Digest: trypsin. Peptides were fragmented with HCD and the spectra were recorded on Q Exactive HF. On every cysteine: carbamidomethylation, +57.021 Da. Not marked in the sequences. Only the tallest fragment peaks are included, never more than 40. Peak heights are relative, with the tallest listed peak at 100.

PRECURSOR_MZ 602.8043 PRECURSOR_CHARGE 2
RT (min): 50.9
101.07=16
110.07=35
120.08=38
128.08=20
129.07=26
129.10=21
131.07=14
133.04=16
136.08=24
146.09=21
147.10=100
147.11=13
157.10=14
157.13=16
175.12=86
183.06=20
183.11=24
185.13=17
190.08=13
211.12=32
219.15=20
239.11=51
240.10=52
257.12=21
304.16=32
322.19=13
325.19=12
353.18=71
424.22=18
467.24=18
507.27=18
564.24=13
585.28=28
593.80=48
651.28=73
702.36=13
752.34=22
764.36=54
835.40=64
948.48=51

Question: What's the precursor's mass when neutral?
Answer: 1203.594 Da, obtained as 2 × (m/z − 1.00728).

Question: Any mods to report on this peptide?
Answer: Modifications to report: none.

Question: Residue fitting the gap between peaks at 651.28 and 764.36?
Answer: Difference 113.08, in line with leucine or isoleucine (L/I) (residue mass 113.08).

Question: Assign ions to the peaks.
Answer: 175.12 is y1+ +R; 304.16 is y2+ +E; 564.24 is y4+ +ME; 651.28 is y5+ +S; 764.36 is y6+ +L; 835.40 is y7+ +A; 948.48 is y8+ +L; 257.12 is b2+ +QQ; 239.11 is b2-H2O+; 240.10 is b2-NH3+; 353.18 is b3-NH3+; 424.22 is b4-NH3+; 101.07 is a1+; 593.80 is parent-H2O++; 157.13 is int LA-CO; 185.13 is int LA

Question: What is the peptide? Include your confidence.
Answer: QQLALSMEER
Match probability: 0.99
Not ruled out: none

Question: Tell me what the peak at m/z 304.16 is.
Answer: At m/z 304.16 the ion is y2+, which denotes the last 2 residues (ER), charge 1+.

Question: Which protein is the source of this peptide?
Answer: Coiled-coil domain-containing protein 39 (CCDC39, A8IQE0), residues 569 to 578; the same sequence is also encoded elsewhere (other genes: 1).

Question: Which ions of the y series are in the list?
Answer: y1, y2, y4, y5, y6, y7 and y8.